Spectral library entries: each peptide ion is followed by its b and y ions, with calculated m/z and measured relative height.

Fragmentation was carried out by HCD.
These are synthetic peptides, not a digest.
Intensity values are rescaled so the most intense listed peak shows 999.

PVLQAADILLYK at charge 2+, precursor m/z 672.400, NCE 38
147.113; 426 [y1]
197.128; 999 [b2]
310.176; 291 [y2]
310.213; 211 [b3]
423.260; 155 [y3]
438.271; 120 [b4]
509.308; 60 [b5]
536.344; 204 [y4]
649.428; 119 [y5]
695.372; 203 [b7]
808.456; 107 [b8]
835.492; 93 [y7]
906.529; 168 [y8]
1034.588; 83 [y9]
1147.672; 114 [y10]

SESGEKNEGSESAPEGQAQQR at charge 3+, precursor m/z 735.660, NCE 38
175.119; 80 [y1]
217.082; 309 [b2]
303.178; 56 [y2]
304.114; 52 [b3]
361.135; 14 [b4]
431.236; 62 [y3]
457.228; 395 [y8++]
459.694; 14 [b9++]
490.178; 30 [b5]
492.746; 15 [y9++]
502.273; 132 [y4]
503.210; 12 [b10++]
567.731; 8 [b11++]
618.273; 22 [b6]
630.332; 60 [y5]
687.353; 482 [y6]
732.316; 45 [b7]
816.396; 253 [y7]
861.358; 44 [b8]
913.449; 999 [y8]
918.380; 64 [b9]
984.486; 50 [y9]
1005.412; 41 [b10]
1071.518; 51 [y10]
1134.455; 17 [b11]
1200.560; 9 [y11]
1221.487; 7 [b12]
1292.524; 17 [b13]
1344.614; 5 [y13]

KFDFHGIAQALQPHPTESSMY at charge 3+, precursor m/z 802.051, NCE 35
182.081; 999 [y1]
313.122; 158 [y2]
366.677; 100 [b6++]
391.198; 66 [b3]
400.154; 42 [y3]
423.219; 45 [b7++]
458.737; 36 [b8++]
522.767; 87 [b9++]
538.266; 39 [b4]
558.285; 150 [b10++]
614.827; 63 [b11++]
675.325; 180 [b5]
678.857; 61 [b12++]
732.346; 120 [b6]
795.912; 111 [b14++]
814.329; 43 [y7]
845.430; 130 [b7]
916.468; 125 [b8]
959.484; 71 [b17++]
1003.000; 48 [b18++]
1044.526; 60 [b9]
1046.516; 66 [b19++]
1115.563; 73 [b10]
1228.647; 94 [b11]
1356.706; 106 [b12]

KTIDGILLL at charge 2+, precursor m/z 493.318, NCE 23
132.102; 357 [y1]
230.150; 3 [b2]
245.186; 306 [y2]
314.687; 8 [b6++]
343.234; 12 [b3]
358.270; 33 [y3]
371.229; 114 [b7++]
427.771; 84 [b8++]
458.261; 26 [b4]
515.282; 9 [b5]
528.376; 2 [y5]
628.366; 252 [b6]
643.403; 4 [y6]
741.451; 999 [b7]
756.487; 2 [y7]
854.535; 537 [b8]

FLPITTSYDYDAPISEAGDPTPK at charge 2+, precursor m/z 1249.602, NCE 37
147.113; 70 [y1]
244.166; 999 [y2]
261.160; 278 [b2]
345.213; 87 [y3]
358.213; 104 [b3]
442.266; 765 [y4]
557.293; 46 [y5]
614.314; 109 [y6]
685.352; 149 [y7]
814.394; 71 [y8]
901.426; 153 [y9]
1111.563; 257 [y11]
1182.600; 142 [y12]
1297.627; 63 [y13]
1460.690; 57 [y14]
1575.717; 32 [y15]

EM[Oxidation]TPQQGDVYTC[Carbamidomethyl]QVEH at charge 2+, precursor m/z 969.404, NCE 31
156.077; 828 [y1]
277.085; 584 [b2]
285.119; 426 [y2]
378.133; 288 [b3]
384.188; 402 [y3]
512.246; 190 [y4]
672.277; 313 [y5]
773.325; 791 [y6]
780.841; 999 [y13++]
788.324; 191 [b7]
831.365; 205 [y14++]
936.388; 749 [y7]
1035.456; 285 [y8]
1150.483; 188 [y9]
1207.505; 876 [y10]
1335.563; 273 [y11]
1560.675; 352 [y13]

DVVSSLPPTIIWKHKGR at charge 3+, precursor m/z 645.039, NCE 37
175.119; 368 [y1]
215.103; 429 [b2]
232.140; 32 [y2]
314.171; 93 [b3]
360.235; 45 [y3]
497.294; 94 [y4]
519.322; 29 [y8++]
569.846; 22 [y9++]
618.372; 255 [y10++]
625.389; 53 [y5]
666.899; 999 [y11++]
811.469; 143 [y6]
924.553; 105 [y7]
1037.637; 38 [y8]
1138.684; 33 [y9]
1235.737; 147 [y10]
1332.790; 79 [y11]

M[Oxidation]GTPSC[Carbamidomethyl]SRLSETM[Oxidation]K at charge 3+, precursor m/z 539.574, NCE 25
147.113; 17 [y1]
205.064; 229 [b2]
306.112; 131 [b3]
395.196; 13 [y3]
484.247; 24 [y8++]
564.263; 16 [y9++]
607.779; 35 [y10++]
656.305; 999 [y11++]
706.829; 107 [y12++]
735.340; 125 [y13++]

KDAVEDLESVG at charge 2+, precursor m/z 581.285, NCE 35
175.108; 499 [y2]
244.129; 188 [b2]
262.140; 81 [y3]
272.142; 10 [b5++]
315.166; 102 [b3]
329.656; 48 [b6++]
386.198; 20 [b7++]
414.235; 242 [b4]
450.719; 25 [b8++]
494.235; 41 [b9++]
543.277; 274 [b5]
658.304; 999 [b6]
771.388; 698 [b7]
900.431; 509 [b8]
987.463; 528 [b9]